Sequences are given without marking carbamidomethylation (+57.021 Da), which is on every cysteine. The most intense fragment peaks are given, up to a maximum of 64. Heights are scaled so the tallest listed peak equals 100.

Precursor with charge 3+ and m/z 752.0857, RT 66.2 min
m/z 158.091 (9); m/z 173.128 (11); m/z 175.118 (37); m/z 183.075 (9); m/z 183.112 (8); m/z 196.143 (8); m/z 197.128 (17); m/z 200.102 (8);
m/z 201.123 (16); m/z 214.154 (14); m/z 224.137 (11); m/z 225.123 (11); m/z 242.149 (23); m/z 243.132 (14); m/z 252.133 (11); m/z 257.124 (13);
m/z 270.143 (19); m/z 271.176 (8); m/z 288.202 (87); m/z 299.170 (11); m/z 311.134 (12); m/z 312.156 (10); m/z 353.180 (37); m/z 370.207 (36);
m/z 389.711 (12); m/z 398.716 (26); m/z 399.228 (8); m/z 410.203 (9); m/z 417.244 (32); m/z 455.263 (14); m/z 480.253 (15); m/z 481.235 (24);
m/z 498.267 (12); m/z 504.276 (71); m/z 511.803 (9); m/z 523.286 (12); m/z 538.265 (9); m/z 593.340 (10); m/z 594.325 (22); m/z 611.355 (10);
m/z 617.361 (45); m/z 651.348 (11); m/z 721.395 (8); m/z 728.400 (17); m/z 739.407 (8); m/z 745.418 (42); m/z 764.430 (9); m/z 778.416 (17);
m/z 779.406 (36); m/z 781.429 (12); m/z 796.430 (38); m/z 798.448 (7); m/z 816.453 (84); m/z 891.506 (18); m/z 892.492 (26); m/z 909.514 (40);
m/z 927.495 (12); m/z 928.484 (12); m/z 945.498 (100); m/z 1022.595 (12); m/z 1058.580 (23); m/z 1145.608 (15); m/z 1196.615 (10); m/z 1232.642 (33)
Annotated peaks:
  158.09 y1-NH3
  173.13 internal IS-CO
  175.12 y1
  183.11 internal IS-H2O
  200.10 internal AQ
  201.12 internal IS
  214.15 a2
  224.14 b2-H2O
  225.12 b2-NH3
  242.15 b2
  243.13 internal IE
  257.12 internal QQ
  271.18 y2-NH3
  288.20 y2
  299.17 internal IQG
  353.18 b3-NH3
  370.21 b3
  417.24 y3
  480.25 b4-H2O
  481.24 b4-NH3
  498.27 b4
  504.28 y4
  593.34 b5-H2O
  594.33 b5-NH3
  611.36 b5
  617.36 y5
  721.40 b6-H2O
  739.41 b6
  745.42 y6
  778.42 b7-H2O
  779.41 b7-NH3
  796.43 b7
  798.45 y7-H2O
  816.45 y7
  891.51 b8-H2O
  892.49 b8-NH3
  909.51 b8
  927.50 y8-H2O
  945.50 y8
  1022.60 b9
  1058.58 y9
  1145.61 y10
  1232.64 y11
Top candidate: QLQQIQGLISSIEAQLSELR 0.99
Modified residues: none
Elemental formula: C97H168N28O33
Theoretical neutral mass: 2253.2329 Da
Matched intensity: 81%
Peptide ends: one end was not made by the enzyme
Order taken from the database: Q1-L2

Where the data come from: The sample: genotype: wild type. The peptides result from digestion with trypsin. Ion dissociation was performed by HCD.